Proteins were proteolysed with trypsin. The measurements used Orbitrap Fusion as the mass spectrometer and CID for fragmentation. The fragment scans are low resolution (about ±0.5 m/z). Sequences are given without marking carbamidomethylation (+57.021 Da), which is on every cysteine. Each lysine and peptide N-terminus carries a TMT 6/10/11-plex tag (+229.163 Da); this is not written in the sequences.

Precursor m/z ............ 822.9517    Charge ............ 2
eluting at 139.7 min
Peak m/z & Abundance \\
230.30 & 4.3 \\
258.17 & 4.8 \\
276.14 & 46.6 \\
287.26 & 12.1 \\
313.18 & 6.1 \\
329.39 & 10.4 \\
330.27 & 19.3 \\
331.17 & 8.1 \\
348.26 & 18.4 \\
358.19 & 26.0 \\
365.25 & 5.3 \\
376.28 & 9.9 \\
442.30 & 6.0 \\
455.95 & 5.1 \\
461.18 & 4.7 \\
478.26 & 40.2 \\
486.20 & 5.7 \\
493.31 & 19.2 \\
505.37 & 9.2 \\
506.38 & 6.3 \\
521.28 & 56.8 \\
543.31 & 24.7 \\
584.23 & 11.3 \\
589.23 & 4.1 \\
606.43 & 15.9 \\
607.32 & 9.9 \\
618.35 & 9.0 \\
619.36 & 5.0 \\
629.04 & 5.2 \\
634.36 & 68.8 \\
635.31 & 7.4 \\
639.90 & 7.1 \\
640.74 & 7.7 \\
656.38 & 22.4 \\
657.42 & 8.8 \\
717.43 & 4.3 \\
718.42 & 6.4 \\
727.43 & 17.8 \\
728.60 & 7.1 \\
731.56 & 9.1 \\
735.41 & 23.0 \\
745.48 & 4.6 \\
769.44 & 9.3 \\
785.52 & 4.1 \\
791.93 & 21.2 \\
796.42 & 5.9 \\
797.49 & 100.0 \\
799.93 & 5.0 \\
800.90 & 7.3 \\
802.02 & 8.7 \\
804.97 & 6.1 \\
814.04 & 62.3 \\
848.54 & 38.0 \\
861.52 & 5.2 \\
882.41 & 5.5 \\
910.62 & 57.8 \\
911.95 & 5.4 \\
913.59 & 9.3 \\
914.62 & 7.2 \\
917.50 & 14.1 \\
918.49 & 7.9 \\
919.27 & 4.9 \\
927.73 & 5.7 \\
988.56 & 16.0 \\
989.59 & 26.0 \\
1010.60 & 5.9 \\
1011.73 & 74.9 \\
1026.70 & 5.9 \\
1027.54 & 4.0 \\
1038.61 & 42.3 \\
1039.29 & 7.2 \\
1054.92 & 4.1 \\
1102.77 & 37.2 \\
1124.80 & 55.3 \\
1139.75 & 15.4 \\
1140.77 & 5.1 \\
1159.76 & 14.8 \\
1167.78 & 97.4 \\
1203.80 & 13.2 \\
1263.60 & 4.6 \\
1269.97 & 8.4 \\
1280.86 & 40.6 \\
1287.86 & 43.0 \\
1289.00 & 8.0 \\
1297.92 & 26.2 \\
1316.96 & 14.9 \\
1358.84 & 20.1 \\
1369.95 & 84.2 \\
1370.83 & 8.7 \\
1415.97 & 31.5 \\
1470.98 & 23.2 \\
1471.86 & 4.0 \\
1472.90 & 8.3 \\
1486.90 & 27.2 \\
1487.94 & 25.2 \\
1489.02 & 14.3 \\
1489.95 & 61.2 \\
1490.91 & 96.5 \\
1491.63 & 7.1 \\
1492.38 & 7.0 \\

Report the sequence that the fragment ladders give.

At charge 2+, a precursor m/z of 822.9517 gives a neutral mass of 1643.889 Da.

Series: y; read from: C-terminus; start: water plus a proton (19.018):
y2 365.25: +346.23 = possibly C(+57.02) + W (order not shown)
y3 478.26: +113.01 = L/I
y5 735.41: +257.15 = possibly A + W, or C(+57.02) + P, or E + Q, or R + T (order not shown)
y6 848.54: +113.13 = L/I
y7 1011.73: +163.19 = Y
y8 1124.80: +113.07 = L/I
y9 1287.86: +163.06 = Y
y10 1358.84: +70.98 = A
Last y ion to MH+: 286.06 = G with the terminal +229.16

b series from the N-terminal end, starting value H+ (1.007):
b1 287.26: +286.25 = G with the terminal +229.16
b2 358.19: +70.93 = A
b3 521.28: +163.09 = Y
b4 634.36: +113.08 = L/I
b5 797.49: +163.13 = Y
b6 910.62: +113.13 = L/I
b7 1038.61: +127.99 = Q
b8 1167.78: +129.17 = E
b9 1280.86: +113.08 = L/I
b(n) 1470.98: +190.12 = a gap that this step does not resolve
Gap from the last b ion to MH+ - H2O: 155.91 = R

From these steps alone: GAYLYLQEL<gap 190.12>R. Each L may be isoleucine.

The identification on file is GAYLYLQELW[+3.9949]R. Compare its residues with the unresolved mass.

190.12: W[+3.9949], 190.074 by calculation
The peptide's calculated mass is 1643.887 Da.

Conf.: probable, 90%
Peak assignments:
287.26,b1
330.27,a2
348.26,y2-NH3
358.19,b2
365.25,y2
478.26,y3
493.31,a3
521.28,b3
589.23,y4-H2O
606.43,a4
634.36,b4
635.31,b4 13C
717.43,y5-H2O
718.42,y5-NH3
735.41,y5
797.49,b5
814.04,parent-H2O^2+
848.54,y6
910.62,b6
1010.60,a7
1011.73,y7
1038.61,b7
1124.80,y8
1139.75,a8
1167.78,b8
1263.60,b9-NH3
1280.86,b9
1287.86,y9
1289.00,y9 13C
1358.84,y10
1470.98,b10
1471.86,b10 13C